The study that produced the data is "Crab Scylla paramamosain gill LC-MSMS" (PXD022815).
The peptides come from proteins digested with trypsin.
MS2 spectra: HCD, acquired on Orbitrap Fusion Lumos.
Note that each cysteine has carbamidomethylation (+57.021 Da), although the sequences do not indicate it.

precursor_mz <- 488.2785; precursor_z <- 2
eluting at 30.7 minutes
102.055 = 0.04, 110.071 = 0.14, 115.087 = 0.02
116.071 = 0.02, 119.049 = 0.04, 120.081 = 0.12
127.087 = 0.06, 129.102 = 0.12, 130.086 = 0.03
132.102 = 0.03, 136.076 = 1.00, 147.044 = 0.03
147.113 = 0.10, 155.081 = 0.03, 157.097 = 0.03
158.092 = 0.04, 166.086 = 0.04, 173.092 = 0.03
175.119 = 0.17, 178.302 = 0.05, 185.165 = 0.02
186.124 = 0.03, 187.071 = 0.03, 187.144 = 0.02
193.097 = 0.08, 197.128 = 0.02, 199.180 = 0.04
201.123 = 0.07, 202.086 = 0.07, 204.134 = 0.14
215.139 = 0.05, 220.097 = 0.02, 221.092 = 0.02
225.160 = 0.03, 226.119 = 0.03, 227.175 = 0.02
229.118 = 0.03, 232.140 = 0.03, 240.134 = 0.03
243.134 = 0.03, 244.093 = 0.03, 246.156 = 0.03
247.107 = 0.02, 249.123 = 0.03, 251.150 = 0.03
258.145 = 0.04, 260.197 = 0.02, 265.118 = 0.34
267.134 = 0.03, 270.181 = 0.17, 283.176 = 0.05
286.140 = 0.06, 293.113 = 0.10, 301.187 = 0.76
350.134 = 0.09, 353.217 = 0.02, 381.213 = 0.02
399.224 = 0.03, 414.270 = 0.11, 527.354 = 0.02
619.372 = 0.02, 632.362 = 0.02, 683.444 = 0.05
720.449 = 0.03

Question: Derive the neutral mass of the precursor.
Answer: 974.542 Da, i.e. (m/z − 1.00728) × 2.

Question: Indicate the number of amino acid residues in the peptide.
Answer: 9 amino acid residues.

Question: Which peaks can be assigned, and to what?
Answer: 147.113 y1 | 204.134 y2 | 301.187 y3 | 414.270 y4 | 527.354 y5 | 683.444 y7 | 293.113 b2 | 350.134 b3 | 129.102 y1-H2O | 130.086 y1-NH3 | 186.124 y2-H2O | 283.176 y3-H2O | 265.118 a2 | 127.087 internal PG-CO | 155.081 internal PG | 157.097 internal GV | 187.071 internal EG | 199.180 internal IL-CO | 227.175 internal IL | 270.181 internal GVI | 286.140 internal EGV | 399.224 internal EGVI | 102.055 immonium E | 136.076 immonium Y

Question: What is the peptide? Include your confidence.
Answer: YEGVILPGK, high

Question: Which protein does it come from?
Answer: Large ribosomal subunit protein uL5 (O3P69_017626, A0AAW0TYL4), residues 168 to 176.